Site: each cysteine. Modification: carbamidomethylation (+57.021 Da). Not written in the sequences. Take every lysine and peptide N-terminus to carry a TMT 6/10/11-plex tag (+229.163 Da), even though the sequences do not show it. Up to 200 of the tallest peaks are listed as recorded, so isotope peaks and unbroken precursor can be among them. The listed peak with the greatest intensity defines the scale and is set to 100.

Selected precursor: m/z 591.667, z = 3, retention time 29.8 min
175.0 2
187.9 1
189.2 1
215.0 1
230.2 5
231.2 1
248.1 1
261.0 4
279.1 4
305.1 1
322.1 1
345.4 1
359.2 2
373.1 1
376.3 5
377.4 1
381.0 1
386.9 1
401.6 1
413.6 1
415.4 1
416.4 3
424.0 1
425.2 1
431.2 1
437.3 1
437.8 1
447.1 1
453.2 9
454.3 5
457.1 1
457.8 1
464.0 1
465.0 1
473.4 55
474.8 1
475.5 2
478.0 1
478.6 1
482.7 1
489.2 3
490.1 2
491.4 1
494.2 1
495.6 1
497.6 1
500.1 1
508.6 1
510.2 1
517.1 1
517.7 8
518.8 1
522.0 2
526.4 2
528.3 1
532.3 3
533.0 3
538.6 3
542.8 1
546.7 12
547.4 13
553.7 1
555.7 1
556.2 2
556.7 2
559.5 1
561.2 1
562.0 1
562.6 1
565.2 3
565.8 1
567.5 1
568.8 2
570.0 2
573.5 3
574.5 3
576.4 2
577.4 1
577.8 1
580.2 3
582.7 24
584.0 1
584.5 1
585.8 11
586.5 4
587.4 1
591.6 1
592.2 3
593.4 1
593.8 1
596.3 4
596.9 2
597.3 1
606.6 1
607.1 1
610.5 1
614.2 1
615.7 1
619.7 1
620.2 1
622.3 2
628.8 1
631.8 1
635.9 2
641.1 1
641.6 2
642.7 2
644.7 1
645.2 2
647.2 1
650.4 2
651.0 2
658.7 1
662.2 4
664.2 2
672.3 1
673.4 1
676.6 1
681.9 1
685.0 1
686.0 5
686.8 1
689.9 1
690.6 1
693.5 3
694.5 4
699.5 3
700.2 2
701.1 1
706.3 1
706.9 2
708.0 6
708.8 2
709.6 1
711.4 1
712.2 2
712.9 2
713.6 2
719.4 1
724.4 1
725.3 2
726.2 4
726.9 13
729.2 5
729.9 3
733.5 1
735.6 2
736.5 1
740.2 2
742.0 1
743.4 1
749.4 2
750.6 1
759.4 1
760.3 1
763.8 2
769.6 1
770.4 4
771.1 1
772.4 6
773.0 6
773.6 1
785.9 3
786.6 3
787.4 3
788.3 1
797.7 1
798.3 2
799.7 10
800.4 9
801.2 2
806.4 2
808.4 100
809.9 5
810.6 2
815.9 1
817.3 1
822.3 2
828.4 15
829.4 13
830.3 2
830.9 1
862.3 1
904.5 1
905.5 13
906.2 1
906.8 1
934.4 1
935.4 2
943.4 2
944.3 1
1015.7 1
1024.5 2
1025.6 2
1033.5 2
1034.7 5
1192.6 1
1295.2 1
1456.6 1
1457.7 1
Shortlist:
1. ENKDFVPYFR - almost certain
Modifications: only the fixed ones; Chemical formula: C78[13C]8H127N17[15N]2O21; Calculated mass: 1771.9663 Da; Explained intensity: 21%; Cleavages seen: 6 of 9; Species: Escherichia coli; Neutral mass: 1771.979 Da; Order not shown by the fragments: K3-D4, P7-F9
Assignments:
- b2, 473.4
- y4, 582.7
- y6, 828.4
- b5++, 546.7
- parent-H2O+++, 585.8
- b9++, 800.4
- y9++, 708.0

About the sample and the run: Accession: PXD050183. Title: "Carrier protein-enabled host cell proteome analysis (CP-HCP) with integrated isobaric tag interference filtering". The origin of the sample is Escherichia coli. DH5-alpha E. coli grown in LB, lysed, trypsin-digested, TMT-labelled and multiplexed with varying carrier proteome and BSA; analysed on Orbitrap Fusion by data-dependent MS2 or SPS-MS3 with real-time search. The sample: strain: DH5-alpha; material: cell lysate digest; medium: LB broth. Protein digestion was performed with trypsin. Instrument: Orbitrap Fusion; fragmentation: CID. The fragment scans are low resolution (about ±0.5 m/z).